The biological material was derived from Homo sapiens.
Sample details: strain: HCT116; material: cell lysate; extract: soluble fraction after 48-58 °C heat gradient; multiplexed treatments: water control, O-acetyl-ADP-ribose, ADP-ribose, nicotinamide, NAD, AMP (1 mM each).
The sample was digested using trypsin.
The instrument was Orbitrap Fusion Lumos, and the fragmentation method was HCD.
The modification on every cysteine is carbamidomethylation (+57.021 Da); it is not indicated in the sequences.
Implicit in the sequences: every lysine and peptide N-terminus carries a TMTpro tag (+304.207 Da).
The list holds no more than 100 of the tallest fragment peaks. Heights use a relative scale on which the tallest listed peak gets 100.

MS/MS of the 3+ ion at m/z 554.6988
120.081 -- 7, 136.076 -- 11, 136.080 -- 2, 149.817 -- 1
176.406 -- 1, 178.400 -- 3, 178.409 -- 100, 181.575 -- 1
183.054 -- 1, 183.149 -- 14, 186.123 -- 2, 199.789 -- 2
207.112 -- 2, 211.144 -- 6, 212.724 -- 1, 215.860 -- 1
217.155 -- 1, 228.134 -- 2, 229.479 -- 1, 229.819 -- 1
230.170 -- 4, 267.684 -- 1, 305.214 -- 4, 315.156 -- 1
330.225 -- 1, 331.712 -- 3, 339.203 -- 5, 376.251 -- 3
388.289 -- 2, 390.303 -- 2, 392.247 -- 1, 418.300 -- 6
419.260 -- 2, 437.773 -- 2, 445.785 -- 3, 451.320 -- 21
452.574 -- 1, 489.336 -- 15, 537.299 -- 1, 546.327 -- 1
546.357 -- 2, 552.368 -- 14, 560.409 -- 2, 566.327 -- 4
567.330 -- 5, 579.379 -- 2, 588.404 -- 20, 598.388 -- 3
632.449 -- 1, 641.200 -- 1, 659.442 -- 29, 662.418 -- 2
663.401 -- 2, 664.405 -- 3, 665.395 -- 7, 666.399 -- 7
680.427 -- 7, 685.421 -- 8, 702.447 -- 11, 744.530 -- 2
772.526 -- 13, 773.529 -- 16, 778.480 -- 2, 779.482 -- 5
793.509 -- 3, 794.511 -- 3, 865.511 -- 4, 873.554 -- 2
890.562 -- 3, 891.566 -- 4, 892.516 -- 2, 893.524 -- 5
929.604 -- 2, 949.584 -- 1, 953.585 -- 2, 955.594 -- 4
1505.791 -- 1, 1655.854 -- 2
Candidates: {"LAVALPLQTK": "99%"}
Mods: only the fixed ones | Chemical formula: C65[13C]14H138N14[15N]4O19 | Bond coverage: 9 of 9
Assignments: 451.320 y1, 552.368 y2, 680.427 y3, 793.509 y4, 890.562 y5, 445.785 y5++, 418.300 b1, 489.336 b2, 588.404 b3, 659.442 b4, 772.526 b5, 267.684 y2-H2O++, 662.418 y3-H2O, 663.401 y3-NH3, 331.712 y3-H2O++, 390.303 a1, 560.409 a3, 744.530 a5, 339.203 int PLQ, 305.214 whole tag